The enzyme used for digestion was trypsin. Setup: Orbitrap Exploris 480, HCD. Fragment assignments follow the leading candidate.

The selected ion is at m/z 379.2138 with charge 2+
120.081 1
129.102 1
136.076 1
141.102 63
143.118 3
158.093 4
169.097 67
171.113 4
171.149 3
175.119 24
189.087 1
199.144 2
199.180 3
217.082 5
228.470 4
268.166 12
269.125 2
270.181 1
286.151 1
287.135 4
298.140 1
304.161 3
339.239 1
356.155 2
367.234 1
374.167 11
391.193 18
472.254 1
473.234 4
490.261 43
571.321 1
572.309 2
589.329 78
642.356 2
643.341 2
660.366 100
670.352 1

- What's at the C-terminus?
  R (arginine).

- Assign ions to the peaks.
  141.10 -> a2 | 143.12 -> int. AV-CO | 158.09 -> y1-NH3 | 169.10 -> b2 | 171.11 -> int. AV | 171.15 -> int. VV-CO | 175.12 -> y1 | 189.09 -> int. SE-CO | 199.14 -> int. VV | 217.08 -> int. SE | 268.17 -> b3 | 270.18 -> int. AVV | 286.15 -> y2-H2O | 287.14 -> y2-NH3 | 304.16 -> y2 | 339.24 -> a4 | 367.23 -> b4 | 374.17 -> y3-NH3 | 391.19 -> y3 | 472.25 -> y4-H2O | 473.23 -> y4-NH3 | 490.26 -> y4 | 571.32 -> y5-H2O | 572.31 -> y5-NH3 | 589.33 -> y5 | 642.36 -> y6-H2O | 643.34 -> y6-NH3 | 660.37 -> y6

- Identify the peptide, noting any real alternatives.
  PAVVSER
Probability: 99%

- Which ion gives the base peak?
  Identity of m/z 660.366: y6 - the last 6 residues (AVVSER), charge 1+.

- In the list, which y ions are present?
  y1, y2, y3, y4, y5 and y6.

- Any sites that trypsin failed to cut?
  It has none.